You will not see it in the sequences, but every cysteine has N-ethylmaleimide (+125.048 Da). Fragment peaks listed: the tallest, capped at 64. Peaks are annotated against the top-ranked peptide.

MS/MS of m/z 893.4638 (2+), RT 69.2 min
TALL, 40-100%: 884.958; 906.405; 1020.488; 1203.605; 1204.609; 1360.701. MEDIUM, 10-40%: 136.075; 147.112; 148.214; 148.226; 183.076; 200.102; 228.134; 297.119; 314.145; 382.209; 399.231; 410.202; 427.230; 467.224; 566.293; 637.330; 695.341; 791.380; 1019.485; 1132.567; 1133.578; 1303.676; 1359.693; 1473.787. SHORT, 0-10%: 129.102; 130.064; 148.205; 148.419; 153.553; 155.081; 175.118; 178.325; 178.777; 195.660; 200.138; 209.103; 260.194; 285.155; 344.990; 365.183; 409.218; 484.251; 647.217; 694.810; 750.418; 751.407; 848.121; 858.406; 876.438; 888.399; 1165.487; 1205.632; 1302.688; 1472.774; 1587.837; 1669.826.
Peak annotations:
129.102 y1-H2O
147.112 y1
183.076 b2-NH3
200.102 b2
200.138 internal NI-CO
228.134 internal NI
260.194 y2
285.155 internal NIG
297.119 b3-NH3
314.145 b3
399.231 a4
409.218 b4-H2O
410.202 b4-NH3
427.230 b4
467.224 b5-NH3
484.251 b5
566.293 b6-NH3
637.330 b7-NH3
750.418 b8-NH3
791.380 y7
884.958 parent-NH3 2+
888.399 y8-H2O
906.405 y8
1019.485 y9
1132.567 y10
1203.605 y11
1302.688 y12
1359.693 y13
1472.774 y14
1473.787 y14 M+1
Best candidate: QANIGVALLN[Deamidated]GTEEDLK
Estimated probability: 99%
Other candidates: none
Elemental formula: C76H128N20O29
Cleavages seen: 11 of 16
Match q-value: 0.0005

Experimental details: Species listed for the study: Yarrowia lipolytica and Rhodotorula toruloides. Recorded for this sample: strain: IFO0880; material: cells; method: label-free data-dependent acquisition, Orbitrap Fusion Lumos. Proteolysis: trypsin. Fragmentation by HCD.